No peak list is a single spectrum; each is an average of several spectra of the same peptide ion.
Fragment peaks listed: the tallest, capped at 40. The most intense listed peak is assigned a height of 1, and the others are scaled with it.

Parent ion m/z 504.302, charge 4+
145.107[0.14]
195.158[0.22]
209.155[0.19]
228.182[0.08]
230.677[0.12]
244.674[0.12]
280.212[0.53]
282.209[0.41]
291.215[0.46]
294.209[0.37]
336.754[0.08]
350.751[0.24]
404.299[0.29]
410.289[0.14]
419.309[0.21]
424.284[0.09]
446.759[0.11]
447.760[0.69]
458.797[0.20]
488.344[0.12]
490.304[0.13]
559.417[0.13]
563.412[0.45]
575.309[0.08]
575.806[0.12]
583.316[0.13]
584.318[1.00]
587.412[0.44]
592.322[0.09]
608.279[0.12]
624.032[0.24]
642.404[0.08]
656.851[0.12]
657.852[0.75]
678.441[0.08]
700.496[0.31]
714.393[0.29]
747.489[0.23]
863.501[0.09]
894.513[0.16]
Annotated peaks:
mz,ion
145.107,intact tag
209.155,b1 2+
244.674,b2 2+
282.209,y2 2+
291.215,y1
294.209,b3 2+
350.751,b4 2+
424.284,b5 2+
447.760,y5 2+
488.344,b2
559.417,a3
563.412,y2
575.806,y7-NH3 2+
584.318,y7 2+
587.412,b3
657.852,y8 2+
678.441,y3
700.496,b4
714.393,y9 2+
894.513,y5
Candidate: (itraq4)-K(itraq4)AVLFC(cam)LSEDK(itraq4)K(itraq4)
Probability correct: 99%
Monoisotopic mass: 2013.1780 Da; Share of listed intensity explained: 67%

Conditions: Species sampled: Plasmodium falciparum. Precursor fragmentation: HCD.